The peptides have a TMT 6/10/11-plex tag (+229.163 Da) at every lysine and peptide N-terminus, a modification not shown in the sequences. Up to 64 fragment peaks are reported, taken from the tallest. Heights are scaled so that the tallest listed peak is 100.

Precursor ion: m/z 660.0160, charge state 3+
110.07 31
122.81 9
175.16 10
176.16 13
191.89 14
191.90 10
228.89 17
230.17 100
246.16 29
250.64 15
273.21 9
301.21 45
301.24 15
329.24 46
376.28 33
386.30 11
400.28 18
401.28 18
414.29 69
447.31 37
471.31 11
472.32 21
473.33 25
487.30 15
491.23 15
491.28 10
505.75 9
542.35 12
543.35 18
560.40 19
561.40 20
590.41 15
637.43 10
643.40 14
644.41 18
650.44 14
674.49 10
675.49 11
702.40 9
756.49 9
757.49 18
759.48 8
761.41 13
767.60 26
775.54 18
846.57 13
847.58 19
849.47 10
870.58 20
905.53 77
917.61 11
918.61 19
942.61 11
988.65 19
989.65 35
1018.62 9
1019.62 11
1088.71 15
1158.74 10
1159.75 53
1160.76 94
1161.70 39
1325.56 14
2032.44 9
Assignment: MQEGIHSLM[Oxidation]QMAK [0.25]; else MQEGIHSLMQM[Oxidation]AK [0.15]; else M[Oxidation]QEGIHSLMQMAK [0.10]
The peaks do not settle the modification site.
Peak identities (top candidate):
immonium H: 110.07
tag ion: 230.17
y1: 376.28
y2: 447.31
Likely also present: VAAATLIAK (2+, m/z 658.44): b2 400.28, b3 471.31, b4 542.35, y3 560.40, b5 643.40, b6 756.49

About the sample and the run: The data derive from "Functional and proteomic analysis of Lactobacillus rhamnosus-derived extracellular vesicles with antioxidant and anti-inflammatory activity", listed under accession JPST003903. Sample species: Lacticaseibacillus rhamnosus. The sample: strain: BS-Pro-8 (KCTC 15876BP); material: bacterial vesicles (extracellular vesicles and cell-derived vesicles, pooled); method: TMT 6-plex, nano-LC C18, Orbitrap Exploris 480; tmt channels: extracellular vesicles and cell-derived vesicles. Cleaved with trypsin. MS/MS fragmentation: HCD.